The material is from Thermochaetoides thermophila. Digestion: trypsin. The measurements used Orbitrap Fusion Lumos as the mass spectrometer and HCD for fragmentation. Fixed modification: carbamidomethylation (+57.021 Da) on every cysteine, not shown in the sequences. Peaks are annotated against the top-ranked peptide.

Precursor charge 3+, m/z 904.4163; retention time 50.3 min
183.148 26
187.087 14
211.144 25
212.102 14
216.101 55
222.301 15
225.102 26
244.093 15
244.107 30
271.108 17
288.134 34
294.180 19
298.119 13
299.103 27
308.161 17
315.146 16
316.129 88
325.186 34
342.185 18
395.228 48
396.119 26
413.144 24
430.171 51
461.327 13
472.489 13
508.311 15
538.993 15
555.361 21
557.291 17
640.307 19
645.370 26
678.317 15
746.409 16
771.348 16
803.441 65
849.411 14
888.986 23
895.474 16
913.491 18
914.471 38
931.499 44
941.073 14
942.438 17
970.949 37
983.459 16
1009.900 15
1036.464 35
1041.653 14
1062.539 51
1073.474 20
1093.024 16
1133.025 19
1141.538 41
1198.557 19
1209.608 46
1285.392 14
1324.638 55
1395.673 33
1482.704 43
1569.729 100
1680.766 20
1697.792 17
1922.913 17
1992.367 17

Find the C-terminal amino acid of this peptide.
K = lysine.

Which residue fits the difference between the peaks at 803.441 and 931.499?
The peaks are 128.058 apart, matching glutamine (Q) with residue mass 128.059.

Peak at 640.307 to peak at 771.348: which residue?
It works out to 131.041, which fits methionine (M) (residue mass 131.040).

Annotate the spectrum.
1569.729 y14; 316.129 b2; 803.441 y7; 1324.638 y11; 1062.539 y9; 430.171 b3; 395.228 y3; 1209.608 y10; 931.499 y8; 1482.704 y13; 1141.538 y20 2+; 914.471 y8-NH3; 970.949 y17 2+; 1036.464 y18 2+; 288.134 a2; 325.186 internal NPL; 1395.673 y12; 244.107 internal GW; 183.148 internal PL-CO; 645.370 y5; 211.144 internal PL; 413.144 b3-NH3; 1680.766 y15-NH3; 294.180 y2; 640.307 b5; 1198.557 y21 2+; 1133.025 y20-NH3 2+; 913.491 y8-H2O; 342.185 internal PLM; 942.438 y16 2+; 1697.792 y15; 315.146 internal WQ; 771.348 b6; 508.311 y4; 244.093 internal EN; 212.102 internal NP; 298.119 b2-H2O

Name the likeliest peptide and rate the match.
* WENPLMGWQSSADFMQGTHLTFK (confidence 0.99)

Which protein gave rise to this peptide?
NADH dehydrogenase [ubiquinone] iron-sulfur protein 4, mitochondrial (CTHT_0039340, G0S3Y7, Chaetomium thermophilum), residues 140 to 162.

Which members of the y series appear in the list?
y2, y3, y4, y5, y7, y8, y9, y10, y11, y12, y13, y14, y15, y16, y17, y18, y20 and y21.

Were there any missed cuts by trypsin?
None present.

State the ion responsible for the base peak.
Identity of m/z 1569.729: y14 - the last 14 residues (SSADFMQGTHLTFK), charge 1+.